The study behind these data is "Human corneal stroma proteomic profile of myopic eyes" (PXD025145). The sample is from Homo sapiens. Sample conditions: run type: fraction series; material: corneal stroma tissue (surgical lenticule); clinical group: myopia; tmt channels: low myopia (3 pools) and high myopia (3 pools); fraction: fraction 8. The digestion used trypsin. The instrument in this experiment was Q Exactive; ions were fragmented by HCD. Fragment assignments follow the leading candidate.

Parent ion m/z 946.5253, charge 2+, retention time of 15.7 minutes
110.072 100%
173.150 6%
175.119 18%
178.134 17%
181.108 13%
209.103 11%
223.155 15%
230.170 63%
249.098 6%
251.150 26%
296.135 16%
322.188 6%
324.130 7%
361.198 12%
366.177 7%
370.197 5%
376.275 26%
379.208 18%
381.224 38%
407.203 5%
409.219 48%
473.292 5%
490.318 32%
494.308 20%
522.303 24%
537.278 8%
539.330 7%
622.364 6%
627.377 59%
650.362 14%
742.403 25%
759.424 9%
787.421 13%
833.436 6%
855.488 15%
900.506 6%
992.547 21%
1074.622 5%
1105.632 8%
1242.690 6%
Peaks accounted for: 376.275 = y1, 490.318 = y2, 627.377 = y3, 742.403 = y4, 855.488 = y5, 992.547 = y6, 1105.632 = y7, 1242.690 = y8, 409.219 = b4, 522.303 = b5, 650.362 = b6, 787.421 = b7, 900.506 = b8, 473.292 = y2-NH3, 381.224 = a4, 494.308 = a5, 622.364 = a6, 759.424 = a7, 181.108 = int AH-CO, 209.103 = int AH, 223.155 = int HL-CO, 251.150 = int HL, 296.135 = int SAH, 322.188 = int AHL, 366.177 = int HLD, 379.208 = int HLQ, 110.072 = H immonium, 230.170 = whole tag
Likeliest peptide: ISAHLQHLHLDHNK(+229.16) [99%]
Chemical formula: C81[13C]4H135N26[15N]O22 | Calculated monoisotopic mass: 1891.0380 Da | Intensity explained: 87% | Protein match: Keratocan (KERA, O60938) | Residues: 280-293 | Species: Homo sapiens